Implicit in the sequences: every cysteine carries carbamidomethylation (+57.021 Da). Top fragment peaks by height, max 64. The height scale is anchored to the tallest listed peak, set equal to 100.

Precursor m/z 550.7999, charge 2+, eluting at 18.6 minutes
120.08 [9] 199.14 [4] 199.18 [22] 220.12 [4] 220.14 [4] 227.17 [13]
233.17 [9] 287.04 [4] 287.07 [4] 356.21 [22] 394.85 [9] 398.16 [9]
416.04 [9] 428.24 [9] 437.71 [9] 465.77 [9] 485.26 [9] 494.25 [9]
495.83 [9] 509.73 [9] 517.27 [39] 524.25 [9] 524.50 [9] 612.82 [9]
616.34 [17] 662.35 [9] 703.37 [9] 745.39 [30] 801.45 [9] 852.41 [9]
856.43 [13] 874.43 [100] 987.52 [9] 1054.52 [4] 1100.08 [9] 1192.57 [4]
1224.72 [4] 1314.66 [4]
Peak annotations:
- y4, 517.27
- y5 +V, 616.34
- y6 +E, 745.39
- y7 +E, 874.43
- y7^2+, 437.71
- y8 +L, 987.52
- y8^2+, 494.25
- b2 +LL, 227.17
- b3 +E, 356.21
- b4 +E, 485.26
- y7-18, 856.43
- a2, 199.18
Interpretation: LLEEVDNLR - confident, 99%
Modified residues: none
Molecular formula: C47H81N13O17
Matched intensity: 61%
Bonds covered: 5 of 8
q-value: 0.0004
Measured neutral mass: 1099.585 Da

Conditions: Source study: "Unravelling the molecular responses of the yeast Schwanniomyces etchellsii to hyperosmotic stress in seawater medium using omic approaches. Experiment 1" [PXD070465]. Conditions of this sample: organism: Schwanniomyces etchellsii; strain: CECT 11406; material: yeast cells. Proteins were proteolysed with trypsin. Instrument for these spectra: TripleTOF 6600+.